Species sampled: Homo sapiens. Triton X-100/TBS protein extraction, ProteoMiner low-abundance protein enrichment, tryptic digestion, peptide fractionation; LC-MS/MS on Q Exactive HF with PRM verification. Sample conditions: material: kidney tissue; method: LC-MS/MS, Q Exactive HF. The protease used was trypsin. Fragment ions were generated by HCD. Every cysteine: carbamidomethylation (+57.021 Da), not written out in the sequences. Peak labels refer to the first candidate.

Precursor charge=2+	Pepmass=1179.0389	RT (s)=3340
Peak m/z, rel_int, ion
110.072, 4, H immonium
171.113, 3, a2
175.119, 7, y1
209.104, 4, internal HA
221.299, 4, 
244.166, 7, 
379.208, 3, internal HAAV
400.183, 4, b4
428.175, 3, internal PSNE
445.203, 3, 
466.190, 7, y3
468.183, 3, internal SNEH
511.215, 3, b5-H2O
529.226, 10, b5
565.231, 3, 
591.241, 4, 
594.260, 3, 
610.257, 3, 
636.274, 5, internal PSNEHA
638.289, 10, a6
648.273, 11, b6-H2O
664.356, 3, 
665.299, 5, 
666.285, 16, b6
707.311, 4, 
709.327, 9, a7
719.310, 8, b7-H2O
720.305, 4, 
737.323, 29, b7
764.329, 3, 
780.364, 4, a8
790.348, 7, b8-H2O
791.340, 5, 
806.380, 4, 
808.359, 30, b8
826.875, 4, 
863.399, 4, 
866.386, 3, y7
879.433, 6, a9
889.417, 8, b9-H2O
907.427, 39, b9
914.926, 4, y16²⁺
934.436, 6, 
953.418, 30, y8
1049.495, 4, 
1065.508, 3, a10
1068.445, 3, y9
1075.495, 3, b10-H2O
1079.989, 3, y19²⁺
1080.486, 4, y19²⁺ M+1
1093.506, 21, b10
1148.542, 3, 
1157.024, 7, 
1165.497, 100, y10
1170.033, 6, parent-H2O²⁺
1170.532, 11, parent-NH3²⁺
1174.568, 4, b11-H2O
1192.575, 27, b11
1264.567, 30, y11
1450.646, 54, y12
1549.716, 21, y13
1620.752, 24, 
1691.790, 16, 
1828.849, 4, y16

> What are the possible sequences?
TPSNEHAAVWVPDSEATVCMR
ID confidence: 0.99

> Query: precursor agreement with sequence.
Against the calculated m/z of 1179.0361, the error is +2.4 ppm.

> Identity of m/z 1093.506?
m/z 1093.506 is labelled b10, which refers to the first 10 residues (TPSNEHAAVW), charge 1+.